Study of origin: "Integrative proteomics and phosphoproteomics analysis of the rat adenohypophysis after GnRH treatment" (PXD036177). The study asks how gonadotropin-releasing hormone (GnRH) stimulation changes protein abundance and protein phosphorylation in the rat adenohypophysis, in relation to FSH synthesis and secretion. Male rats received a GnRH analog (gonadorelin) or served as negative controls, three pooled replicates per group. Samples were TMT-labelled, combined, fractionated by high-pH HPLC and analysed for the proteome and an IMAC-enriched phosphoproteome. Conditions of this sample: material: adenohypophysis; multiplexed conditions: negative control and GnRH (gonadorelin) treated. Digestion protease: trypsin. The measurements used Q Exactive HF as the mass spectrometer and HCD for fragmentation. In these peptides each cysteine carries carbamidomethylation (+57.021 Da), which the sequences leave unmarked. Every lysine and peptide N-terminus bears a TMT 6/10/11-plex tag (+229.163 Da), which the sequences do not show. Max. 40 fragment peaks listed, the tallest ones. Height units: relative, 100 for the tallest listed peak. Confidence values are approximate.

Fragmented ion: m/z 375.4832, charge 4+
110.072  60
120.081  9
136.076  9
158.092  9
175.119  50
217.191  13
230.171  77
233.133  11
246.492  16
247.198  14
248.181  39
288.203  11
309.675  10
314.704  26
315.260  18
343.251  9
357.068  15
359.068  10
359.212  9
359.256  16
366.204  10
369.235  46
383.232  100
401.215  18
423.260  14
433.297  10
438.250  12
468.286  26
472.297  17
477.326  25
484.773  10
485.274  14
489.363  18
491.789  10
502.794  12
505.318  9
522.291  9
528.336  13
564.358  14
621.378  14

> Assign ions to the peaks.
y2 +TK = 477.326; y3 +S = 564.358; y4 +G = 621.378; b3++ +RIE = 314.704; b4++ +H = 383.232; b6++ +LG = 468.286; b7-H2O++ = 502.794; H immonium = 110.072; tag ion = 230.171

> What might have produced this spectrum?
RIEHLGSTK [confident]

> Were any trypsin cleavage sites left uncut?
The peptide has 1, after R1.